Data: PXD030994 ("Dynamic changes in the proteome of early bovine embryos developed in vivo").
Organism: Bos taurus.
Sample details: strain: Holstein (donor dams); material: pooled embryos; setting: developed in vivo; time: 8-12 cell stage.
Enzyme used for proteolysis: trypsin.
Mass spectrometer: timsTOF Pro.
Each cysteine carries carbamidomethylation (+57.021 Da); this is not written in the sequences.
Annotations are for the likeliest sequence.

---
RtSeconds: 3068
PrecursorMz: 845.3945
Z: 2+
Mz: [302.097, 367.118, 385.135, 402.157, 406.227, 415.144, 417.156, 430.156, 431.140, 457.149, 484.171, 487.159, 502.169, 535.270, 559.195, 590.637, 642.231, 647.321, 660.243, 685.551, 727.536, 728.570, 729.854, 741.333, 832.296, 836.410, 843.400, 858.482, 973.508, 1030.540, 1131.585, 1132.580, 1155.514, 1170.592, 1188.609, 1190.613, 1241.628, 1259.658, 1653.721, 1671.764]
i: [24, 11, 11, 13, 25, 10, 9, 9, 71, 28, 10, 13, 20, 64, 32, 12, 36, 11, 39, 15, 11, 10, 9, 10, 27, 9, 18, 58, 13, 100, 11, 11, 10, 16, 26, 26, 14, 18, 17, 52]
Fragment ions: 406.227 [y4], 535.270 [y5 +E], 858.482 [y8 +PLL], 973.508 [y9 +D], 1030.540 [y10 +G], 1131.585 [y11 +T], 1188.609 [y12 +G], 1259.658 [y13 +A], 302.097 [b3 +DGE], 431.140 [b4 +E], 502.169 [b5 +A], 559.195 [b6 +G], 660.243 [b7 +T], 832.296 [b9 +GD], 1155.514 [b12 +PLL], 1170.592 [y12-H2O], 1241.628 [y13-H2O], 484.171 [b5-H2O], 642.231 [b7-H2O], 1132.580 [y11 M+1]
Top hit: DGEEAGTGDPLLEATSK
Reliability: very strong
Other candidates: none close
Molecular formula: C69H112N18O31
Theoretical neutral mass: 1688.7741 Da
Mass error: +0.2 ppm
Backbone bonds with an ion: 9 of 16
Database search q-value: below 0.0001
Protein match: Hsp90 co-chaperone Cdc37 (CDC37, Q5EAC6)
Neutral mass: 1688.774 Da